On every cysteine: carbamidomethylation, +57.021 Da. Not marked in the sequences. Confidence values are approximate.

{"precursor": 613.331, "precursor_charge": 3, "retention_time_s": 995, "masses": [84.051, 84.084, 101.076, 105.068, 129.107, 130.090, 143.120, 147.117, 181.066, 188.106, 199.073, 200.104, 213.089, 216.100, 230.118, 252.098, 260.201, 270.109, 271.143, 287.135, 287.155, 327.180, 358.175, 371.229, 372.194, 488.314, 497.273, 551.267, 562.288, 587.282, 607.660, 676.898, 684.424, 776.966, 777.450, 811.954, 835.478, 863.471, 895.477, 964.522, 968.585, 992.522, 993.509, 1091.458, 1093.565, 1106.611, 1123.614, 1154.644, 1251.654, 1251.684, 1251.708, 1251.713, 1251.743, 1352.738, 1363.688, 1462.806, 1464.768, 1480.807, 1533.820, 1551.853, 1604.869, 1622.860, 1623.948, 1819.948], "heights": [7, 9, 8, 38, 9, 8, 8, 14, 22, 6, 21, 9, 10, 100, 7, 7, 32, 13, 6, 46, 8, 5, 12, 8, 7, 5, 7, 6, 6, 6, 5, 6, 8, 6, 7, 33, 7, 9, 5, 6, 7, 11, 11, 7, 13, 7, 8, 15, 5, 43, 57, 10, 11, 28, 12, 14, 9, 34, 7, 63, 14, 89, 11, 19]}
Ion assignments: y2 260.201 | y4 488.314 | y6 684.424 | y8 968.585 | y10 1154.644 | y11 1251.708 | y12 1352.738 | y13 1480.807 | y14 1551.853 | y15 1622.860 | y15^2 811.954 | b2 216.100 | b3 287.135 | b4 358.175 | b6 587.282 | y3-18 371.229 | y13-18 1462.806 | y14-18 1533.820 | y15-18 1604.869 | b2-17 199.073 | b3-17 270.109 | a2 188.106 | p-17^3 607.660 | QA internal 200.104
Match: SQAAQTPGEQRPVVEIK
Probability correct: 99%
Alternatives: none close
PTMs: none
Molecular formula: C78H132N24O27
Monoisotopic mass: 1836.9694 Da
Share of listed intensity explained: 60%
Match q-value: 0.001
Neutral mass: 1836.971 Da
Order not fixed by the main ion series: S1-Q2, G8-E9, Q10-R11, P12-V13, V14-E15, I16-K17

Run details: Sample: Schistosoma haematobium. Experimental condition: run type: fraction series; strain: Egyptian strain; extract: OFFGEL fraction, trypsin digest; fraction: 9. Protease: trypsin. Instrument = TripleTOF 5600.